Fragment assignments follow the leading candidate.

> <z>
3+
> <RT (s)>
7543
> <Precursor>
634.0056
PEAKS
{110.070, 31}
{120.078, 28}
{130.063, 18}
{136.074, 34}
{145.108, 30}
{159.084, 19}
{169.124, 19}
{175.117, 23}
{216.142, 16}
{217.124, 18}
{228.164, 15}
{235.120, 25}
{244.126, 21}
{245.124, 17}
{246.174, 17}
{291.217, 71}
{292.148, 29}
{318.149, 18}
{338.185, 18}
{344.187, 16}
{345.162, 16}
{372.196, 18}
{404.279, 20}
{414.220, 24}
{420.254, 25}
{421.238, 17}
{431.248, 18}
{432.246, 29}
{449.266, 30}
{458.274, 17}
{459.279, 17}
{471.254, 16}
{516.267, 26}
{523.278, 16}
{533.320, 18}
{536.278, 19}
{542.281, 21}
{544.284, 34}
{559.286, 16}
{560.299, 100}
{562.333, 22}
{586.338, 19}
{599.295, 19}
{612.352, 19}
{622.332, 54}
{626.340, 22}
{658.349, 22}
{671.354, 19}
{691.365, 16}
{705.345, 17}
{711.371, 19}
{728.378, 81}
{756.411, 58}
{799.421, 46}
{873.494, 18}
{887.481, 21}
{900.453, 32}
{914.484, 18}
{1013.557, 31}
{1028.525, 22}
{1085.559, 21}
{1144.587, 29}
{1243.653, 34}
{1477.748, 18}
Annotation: 175.12: y1, 338.19: y2, 671.35: y5, 728.38: y6, 799.42: y7, 900.45: y8, 1013.56: y9, 1144.59: y10, 1243.65: y11, 622.33: y11^2+, 560.30: b3, 756.41: b5, 414.22: b2-H2O, 542.28: b3-H2O, 136.07: imm(Y)
Peptide: [+144.1021]-WTQPVMLTAGYAVYR
Est. probability: 99%
Modified residues: an iTRAQ 4-plex tag on the N-terminus | Elemental formula: C86[13C]3H134N21[15N]O22S | Explained intensity: 36% | Bonds covered: 10 of 14 | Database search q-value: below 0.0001 | Taxon: Acidithiobacillus ferrooxidans

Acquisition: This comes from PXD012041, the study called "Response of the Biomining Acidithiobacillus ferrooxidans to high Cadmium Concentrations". Sample species: Acidithiobacillus ferrooxidans ATCC 53993. The proteins had been digested by trypsin. The data come from TripleTOF 5600.